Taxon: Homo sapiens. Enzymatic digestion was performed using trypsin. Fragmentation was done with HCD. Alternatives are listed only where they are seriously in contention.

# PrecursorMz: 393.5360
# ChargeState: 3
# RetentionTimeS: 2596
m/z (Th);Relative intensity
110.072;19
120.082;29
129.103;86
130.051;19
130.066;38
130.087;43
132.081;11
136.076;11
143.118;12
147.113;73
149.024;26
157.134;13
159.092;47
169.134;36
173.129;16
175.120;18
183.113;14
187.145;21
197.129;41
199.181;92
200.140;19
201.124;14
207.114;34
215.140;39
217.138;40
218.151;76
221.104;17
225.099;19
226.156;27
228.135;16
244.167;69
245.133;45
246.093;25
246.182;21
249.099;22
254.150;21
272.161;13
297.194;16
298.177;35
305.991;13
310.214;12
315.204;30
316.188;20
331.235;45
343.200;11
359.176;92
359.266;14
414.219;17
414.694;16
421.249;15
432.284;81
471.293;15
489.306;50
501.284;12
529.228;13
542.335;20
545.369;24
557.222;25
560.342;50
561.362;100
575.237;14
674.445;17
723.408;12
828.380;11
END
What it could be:
  IMNMEAGTLAK, 0.99
PTMs: none; Formula: C49H87N13O16S2; Theoretical neutral mass: 1177.5835 Da; Error: +2.2 ppm; Cleavages seen: 8 of 10; From protein: Medium-chain acyl-CoA ligase ACSF2, mitochondrial (ACSF2, Q96CM8); Stretches of unproven order: I1-M2, M4-E5
Fragment ions:
y1-H2O 129.103
y1-NH3 130.087
y1 147.113
y2-H2O 200.140
y2-NH3 201.124
a2 217.138
y2 218.151
b2 245.133
y6-NH3++ 272.161
y3 331.235
internal-AGTL 343.200
b3 359.176
y4 432.284
y5-H2O 471.293
y5 489.306
y6-H2O 542.335
y6 560.342